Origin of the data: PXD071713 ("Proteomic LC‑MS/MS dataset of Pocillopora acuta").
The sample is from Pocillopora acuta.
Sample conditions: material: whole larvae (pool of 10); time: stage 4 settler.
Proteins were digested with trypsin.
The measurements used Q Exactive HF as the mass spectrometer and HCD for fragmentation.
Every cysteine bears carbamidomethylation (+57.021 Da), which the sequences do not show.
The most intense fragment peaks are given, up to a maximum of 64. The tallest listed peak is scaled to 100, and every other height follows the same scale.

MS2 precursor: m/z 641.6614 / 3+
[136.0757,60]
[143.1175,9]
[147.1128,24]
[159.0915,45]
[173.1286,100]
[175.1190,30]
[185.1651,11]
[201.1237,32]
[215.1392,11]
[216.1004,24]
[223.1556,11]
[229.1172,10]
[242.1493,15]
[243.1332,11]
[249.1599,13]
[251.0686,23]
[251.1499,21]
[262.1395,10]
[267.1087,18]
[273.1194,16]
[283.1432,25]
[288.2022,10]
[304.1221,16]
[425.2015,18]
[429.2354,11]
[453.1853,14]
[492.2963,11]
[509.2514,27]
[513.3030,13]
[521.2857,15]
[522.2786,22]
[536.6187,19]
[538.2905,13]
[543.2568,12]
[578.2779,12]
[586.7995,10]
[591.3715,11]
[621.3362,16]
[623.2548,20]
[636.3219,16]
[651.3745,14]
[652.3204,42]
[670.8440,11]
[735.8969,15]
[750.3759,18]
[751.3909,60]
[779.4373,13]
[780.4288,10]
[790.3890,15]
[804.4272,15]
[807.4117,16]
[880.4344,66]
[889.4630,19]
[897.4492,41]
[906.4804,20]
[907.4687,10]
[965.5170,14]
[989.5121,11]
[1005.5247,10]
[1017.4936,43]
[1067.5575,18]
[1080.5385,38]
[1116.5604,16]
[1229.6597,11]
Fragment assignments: 175.1190 y1 | 521.2857 y4 | 652.3204 y5 | 751.3909 y6 | 880.4344 y7 | 1017.4936 y8 | 509.2514 y8^2 | 1116.5604 y9 | 1229.6597 y10 | 735.8969 y12^2 | 804.4272 y13^2 | 536.6187 y13^3 | 453.1853 b3 | 807.4117 b6 | 906.4804 b7 | 522.2786 b8^2 | 586.7995 b9^2 | 636.3219 b10^2 | 670.8440 y11-17^2 | 790.3890 b6-17 | 889.4630 b7-17 | 578.2779 b9-17^2 | 425.2015 a3 | 201.1237 internal EV-28 | 223.1556 internal HL-28 | 229.1172 internal EV | 242.1493 internal LQ | 251.1499 internal HL | 267.1087 internal EH | 492.2963 internal HLQL | 159.0915 immonium W
Likeliest peptide: WEHLQLVHEVMQFAR
Est. probability: 0.99
Modifications: none | Calculated mass: 1921.9621 Da | Precursor error: +0.1 ppm | Explained intensity: 51% | Cleavages seen: 10 of 14 | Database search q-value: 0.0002 | Order not fixed by the main ion series: W1-E2, L4-Q5, Q12-A14